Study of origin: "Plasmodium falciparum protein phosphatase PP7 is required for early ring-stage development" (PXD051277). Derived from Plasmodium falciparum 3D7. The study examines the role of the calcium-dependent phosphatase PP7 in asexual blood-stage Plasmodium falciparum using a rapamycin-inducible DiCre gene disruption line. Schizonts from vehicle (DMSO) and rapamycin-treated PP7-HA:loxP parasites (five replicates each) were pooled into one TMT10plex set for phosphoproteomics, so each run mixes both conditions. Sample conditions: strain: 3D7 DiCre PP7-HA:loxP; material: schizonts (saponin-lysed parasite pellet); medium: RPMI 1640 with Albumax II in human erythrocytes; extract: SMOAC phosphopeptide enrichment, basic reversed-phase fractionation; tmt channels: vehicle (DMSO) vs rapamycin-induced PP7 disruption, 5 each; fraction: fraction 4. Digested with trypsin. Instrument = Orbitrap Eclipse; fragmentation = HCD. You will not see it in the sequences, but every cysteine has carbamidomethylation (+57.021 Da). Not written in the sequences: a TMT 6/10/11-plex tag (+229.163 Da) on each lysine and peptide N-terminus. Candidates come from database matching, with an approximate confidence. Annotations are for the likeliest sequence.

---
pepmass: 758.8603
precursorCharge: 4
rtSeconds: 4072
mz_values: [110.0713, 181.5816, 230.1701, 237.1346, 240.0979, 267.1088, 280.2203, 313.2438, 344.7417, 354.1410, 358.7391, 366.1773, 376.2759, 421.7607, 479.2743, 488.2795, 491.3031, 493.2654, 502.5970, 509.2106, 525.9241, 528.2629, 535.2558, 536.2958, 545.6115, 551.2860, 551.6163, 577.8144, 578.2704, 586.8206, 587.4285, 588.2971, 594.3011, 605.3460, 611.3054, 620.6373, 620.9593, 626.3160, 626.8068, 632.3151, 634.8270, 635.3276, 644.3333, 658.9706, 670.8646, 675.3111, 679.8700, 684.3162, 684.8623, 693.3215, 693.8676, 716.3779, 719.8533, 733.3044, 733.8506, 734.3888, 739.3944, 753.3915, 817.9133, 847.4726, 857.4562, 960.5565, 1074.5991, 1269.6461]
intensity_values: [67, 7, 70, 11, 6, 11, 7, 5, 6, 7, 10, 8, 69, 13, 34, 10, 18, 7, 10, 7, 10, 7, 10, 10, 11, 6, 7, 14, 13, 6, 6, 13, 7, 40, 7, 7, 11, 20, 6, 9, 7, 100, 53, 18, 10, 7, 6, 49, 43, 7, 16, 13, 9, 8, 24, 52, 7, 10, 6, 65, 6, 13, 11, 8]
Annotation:
376.2759	y1
491.3031	y2
605.3460	y3
734.3888	y4
847.4726	y5
960.5565	y6
1074.5991	y7
587.4285	b1
358.7391	b2²⁺
528.2629	b5²⁺
733.3044	b8²⁺
716.3779	y4-H2O
421.7607	b4-H3PO4²⁺
479.2743	b5-H3PO4²⁺
536.2958	b6-H3PO4²⁺
626.8068	b7-H3PO4²⁺
684.3162	b8-H3PO4²⁺
733.8506	b9-H3PO4²⁺
237.1346	VH internal
267.1088	HE internal
366.1773	VHE internal
509.2106	HEQN internal
110.0713	imm. H
230.1701	cleaved tag
What it could be:
* KEGS[Phospho]DNT[Phospho]DVHEQNILENDK | high
Modifications: phosphorylation on S4 and phosphorylation on T7 | Elemental formula: C112[13C]12H203N30[15N]3O50P2 | Share of listed intensity explained: 54% | Cleavages seen: 11 of 18 | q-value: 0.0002 | From protein: GTPase-activating protein, putative (PF3D7_0907200, Q8I379) | Location: 43-61 | Neutral mass: 3031.412 Da | Stretches of unproven order: G3-D5, N6-D8, V9-Q12